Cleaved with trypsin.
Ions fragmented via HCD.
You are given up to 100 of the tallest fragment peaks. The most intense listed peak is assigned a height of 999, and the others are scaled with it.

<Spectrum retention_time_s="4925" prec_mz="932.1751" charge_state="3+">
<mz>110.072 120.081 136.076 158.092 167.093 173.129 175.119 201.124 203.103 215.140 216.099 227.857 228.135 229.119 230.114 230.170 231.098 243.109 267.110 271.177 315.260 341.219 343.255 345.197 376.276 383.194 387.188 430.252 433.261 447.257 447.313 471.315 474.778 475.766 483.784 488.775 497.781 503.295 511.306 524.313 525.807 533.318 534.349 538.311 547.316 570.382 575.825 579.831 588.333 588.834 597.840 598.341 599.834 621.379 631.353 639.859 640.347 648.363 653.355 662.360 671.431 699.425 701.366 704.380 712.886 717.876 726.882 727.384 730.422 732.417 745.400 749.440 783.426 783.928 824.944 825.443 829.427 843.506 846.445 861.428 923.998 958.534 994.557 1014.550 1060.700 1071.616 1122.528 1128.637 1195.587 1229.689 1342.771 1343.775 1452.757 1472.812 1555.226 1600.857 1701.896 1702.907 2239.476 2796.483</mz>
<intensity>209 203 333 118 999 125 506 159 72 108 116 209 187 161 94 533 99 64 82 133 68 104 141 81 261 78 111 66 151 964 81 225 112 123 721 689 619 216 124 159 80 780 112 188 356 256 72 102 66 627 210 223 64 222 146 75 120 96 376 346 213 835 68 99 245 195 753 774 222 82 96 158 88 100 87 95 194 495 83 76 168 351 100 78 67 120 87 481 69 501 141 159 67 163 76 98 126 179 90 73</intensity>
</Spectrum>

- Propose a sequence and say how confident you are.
  - (+229.16)-LQVEH(+57.02)TVTEEITGIDLVQSQIR 90%

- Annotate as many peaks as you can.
  immonium H 110.072, y1-NH3 158.092, internal TV-CO 173.129, y1 175.119, internal TV 201.124, internal TE-CO 203.103, internal IT 215.140, internal QS 216.099, internal QV 228.135, internal VE 229.119, whole tag 230.170, internal TE 231.098, y2-NH3 271.177, a1 315.260, internal LVQ 341.219, b1 343.255, internal TGID 387.188, b5²⁺ 447.257, b2 471.315, b6-H2O²⁺ 488.775, b6²⁺ 497.781, y4 503.295, b7-H2O²⁺ 538.311, b7²⁺ 547.316, b3 570.382, b8-H2O²⁺ 588.834, b8²⁺ 597.840, b8²⁺ 13C 598.341, y5 631.353, b9-H2O²⁺ 653.355, b9²⁺ 662.360, a4 671.431, b4 699.425, b10-H2O²⁺ 717.876, b10²⁺ 726.882, b10²⁺ 13C 727.384, y6 730.422, b11²⁺ 783.426, b11²⁺ 13C 783.928, b12-H2O²⁺ 824.944, b12-H2O²⁺ 13C 825.443, y7 843.506, y8 958.534, b6 994.557, y9 1071.616, y10 1128.637, y11 1229.689, y12 1342.771, y12 13C 1343.775, b10 1452.757, y14 1600.857, y15 1701.896, y15 13C 1702.907

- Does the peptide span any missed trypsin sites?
  It has none.